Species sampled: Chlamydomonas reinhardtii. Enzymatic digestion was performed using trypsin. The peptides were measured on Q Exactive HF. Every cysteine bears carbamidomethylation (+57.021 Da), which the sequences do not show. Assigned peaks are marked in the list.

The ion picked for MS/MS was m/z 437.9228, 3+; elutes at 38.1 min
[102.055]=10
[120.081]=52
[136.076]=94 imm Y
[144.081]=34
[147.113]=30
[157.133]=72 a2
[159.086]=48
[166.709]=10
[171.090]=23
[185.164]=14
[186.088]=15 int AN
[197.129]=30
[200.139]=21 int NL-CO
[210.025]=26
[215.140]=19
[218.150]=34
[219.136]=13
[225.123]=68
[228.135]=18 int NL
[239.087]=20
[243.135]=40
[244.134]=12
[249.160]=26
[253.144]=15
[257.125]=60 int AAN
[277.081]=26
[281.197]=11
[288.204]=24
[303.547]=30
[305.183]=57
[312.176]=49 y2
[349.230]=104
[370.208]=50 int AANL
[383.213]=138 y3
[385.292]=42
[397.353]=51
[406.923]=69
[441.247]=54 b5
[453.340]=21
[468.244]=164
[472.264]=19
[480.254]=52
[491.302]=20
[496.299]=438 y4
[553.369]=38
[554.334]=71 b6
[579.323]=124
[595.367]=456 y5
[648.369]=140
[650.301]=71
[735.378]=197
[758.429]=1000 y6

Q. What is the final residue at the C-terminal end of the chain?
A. The residue is arginine (R).

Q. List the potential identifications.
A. LAAANLYVLAHR
Probability: 99%
Could also be: none